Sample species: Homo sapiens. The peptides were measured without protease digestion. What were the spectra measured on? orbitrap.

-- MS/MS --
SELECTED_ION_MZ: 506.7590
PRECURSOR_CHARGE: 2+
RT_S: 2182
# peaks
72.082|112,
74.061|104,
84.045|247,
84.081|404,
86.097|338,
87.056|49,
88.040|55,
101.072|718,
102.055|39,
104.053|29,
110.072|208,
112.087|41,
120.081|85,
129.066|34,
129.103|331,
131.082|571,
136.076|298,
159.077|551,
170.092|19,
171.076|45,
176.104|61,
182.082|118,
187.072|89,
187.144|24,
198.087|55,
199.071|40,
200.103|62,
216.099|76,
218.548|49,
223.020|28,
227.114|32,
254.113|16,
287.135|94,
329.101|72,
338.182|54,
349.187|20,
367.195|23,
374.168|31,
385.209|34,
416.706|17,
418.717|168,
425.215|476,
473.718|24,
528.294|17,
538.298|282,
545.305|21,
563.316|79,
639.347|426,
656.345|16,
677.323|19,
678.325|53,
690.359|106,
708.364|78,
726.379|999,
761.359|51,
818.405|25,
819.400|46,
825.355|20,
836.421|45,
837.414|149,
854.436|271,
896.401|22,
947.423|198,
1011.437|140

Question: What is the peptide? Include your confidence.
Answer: SAQSTISRY (prob. 99%)

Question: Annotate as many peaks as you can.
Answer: 726.379: y6 | 101.072: imm Q | 131.082: a2 | 159.077: b2 | 425.215: y3 | 639.347: y5 | 86.097: imm L/I | 136.076: imm Y | 538.298: y4 | 854.436: y7 | 84.045: imm Q-NH3 | 418.717: y7-H2O 2+ | 837.414: y7-NH3 | 182.082: y1 | 74.061: imm T | 287.135: b3 | 708.364: y6-H2O | 216.099: internal QS | 200.103: internal AQ | 198.087: internal QS-H2O | 338.182: y2 | 836.421: y7-H2O | 112.087: imm R-NH3 | 374.168: b4

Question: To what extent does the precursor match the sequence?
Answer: Taking 506.7565 as the calculated m/z, the error equals +4.9 ppm.

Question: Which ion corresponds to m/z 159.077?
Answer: m/z 159.077 corresponds to b2, i.e. the first 2 residues (SA), charge 1+.